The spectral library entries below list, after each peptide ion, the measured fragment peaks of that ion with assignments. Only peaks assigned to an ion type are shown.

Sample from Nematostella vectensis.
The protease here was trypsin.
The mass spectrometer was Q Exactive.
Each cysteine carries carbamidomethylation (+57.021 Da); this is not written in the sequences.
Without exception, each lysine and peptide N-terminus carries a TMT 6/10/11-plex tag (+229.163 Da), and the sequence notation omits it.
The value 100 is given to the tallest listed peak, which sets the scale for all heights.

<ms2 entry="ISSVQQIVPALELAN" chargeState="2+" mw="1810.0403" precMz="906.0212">
<masses>101.070 133.059 141.100 169.095 185.126 187.069 204.095 215.136 230.167 243.131 257.121 282.177 314.167 315.255 343.250 356.212 411.218 430.281 517.311 595.337 616.378 744.435 844.498 872.492 957.582 985.575 1084.643</masses>
<heights>15 17 14 55 11 6 12 7 31 22 10 38 9 6 14 8 56 6 14 6 40 45 6 100 9 64 54</heights>
<ion>"imm Q" "y1" "int PA-CO" "int PA" "int AL" "y2-NH3" "y2" "int LE-CO" "tag ion" "int LE" "int QQ" "int PAL" "int ALE" "a1" "b1" "int LEL" "int PALE" "b2" "b3" "int PALELA" "b4" "b5" "a6" "b6" "a7" "b7" "b8"</ion>
</ms2>
Estimated probability: 0.99

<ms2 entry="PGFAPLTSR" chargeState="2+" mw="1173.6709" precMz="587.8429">
<masses>112.087 120.081 158.092 175.118 230.169 245.123 312.191 346.170 384.243 503.317 531.311 573.332 578.835 602.348 644.369 784.488 791.438 812.483 848.458 913.530</masses>
<heights>10 4 12 43 100 10 5 7 8 8 22 12 12 56 9 8 6 17 10 7</heights>
<ion>"imm R-NH3" "imm F" "y1-NH3" "y1" "tag ion" "y2-NH3" "int PLT" "y3-NH3" "b2" "a3" "b3" "y5" "p-H2O++" "b4" "y6" "a6" "y7" "b6" "y8" "b7"</ion>
</ms2>
Estimated probability: 0.99

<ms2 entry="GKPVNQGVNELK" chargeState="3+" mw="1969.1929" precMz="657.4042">
<masses>230.169 287.190 376.274 489.359 616.452 618.400 644.446 651.396 732.442 812.573 831.510 840.567 888.530 926.616 954.610 1016.589 1054.673 1082.668 1130.633 1139.687 1210.762 1238.757 1326.751 1352.798 1481.839 1594.923</masses>
<heights>92 9 63 41 28 24 49 15 62 35 11 24 29 9 52 8 29 61 10 100 33 41 17 29 43 10</heights>
<ion>"tag ion" "b1" "y1" "y2" "a2" "y3" "b2" "p-H2O+++" "y4" "a4" "y5" "b4" "y6" "a5" "b5" "y7" "a6" "b6" "y8" "b7" "a8" "b8" "y10" "b9" "b10" "b11"</ion>
</ms2>
Estimated probability: 0.99

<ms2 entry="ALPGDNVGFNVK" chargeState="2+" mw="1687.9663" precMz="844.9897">
<masses>230.169 273.211 301.206 376.274 384.150 386.295 414.290 475.342 483.218 589.385 683.389 736.452 793.473 797.432 892.541 896.500 953.520 1006.584 1100.593 1178.633 1214.632 1258.661 1275.685 1313.701 1388.768</masses>
<heights>74 24 100 47 6 29 78 13 6 17 25 9 33 10 8 7 5 22 5 7 9 9 66 4 11</heights>
<ion>"tag ion" "a1" "b1" "y1" "int PGDN" "a2" "b2" "y2" "int PGDNV" "y3" "b5" "y4" "y5" "b6" "y6" "b7" "b8" "y7" "b9" "y9" "b10" "y10-NH3" "y10" "b11" "y11"</ion>
</ms2>
Estimated probability: 0.99